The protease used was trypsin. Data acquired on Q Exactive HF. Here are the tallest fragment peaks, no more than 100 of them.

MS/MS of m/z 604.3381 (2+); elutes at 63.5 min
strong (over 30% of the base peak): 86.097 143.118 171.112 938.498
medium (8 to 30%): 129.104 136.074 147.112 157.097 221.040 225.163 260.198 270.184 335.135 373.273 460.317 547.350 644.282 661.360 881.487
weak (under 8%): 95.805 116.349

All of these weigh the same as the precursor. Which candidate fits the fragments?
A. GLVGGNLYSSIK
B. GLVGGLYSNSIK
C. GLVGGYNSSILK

Option C. Match counts for b and y ions: 6 for A, 6 for B and 8 for C.

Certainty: high
Peak assignments: {"immonium L/I": 86.10, "y(1)-18": 129.10, "immonium Y": 136.07, "a(2)": 143.12, "y(1)": 147.11, "internal VG": 157.10, "b(2)": 171.11, "y(2)": 260.20, "b(3)": 270.18, "internal GYN": 335.14, "y(4)": 460.32, "y(5)": 547.35, "y(8)": 881.49, "y(9)": 938.50}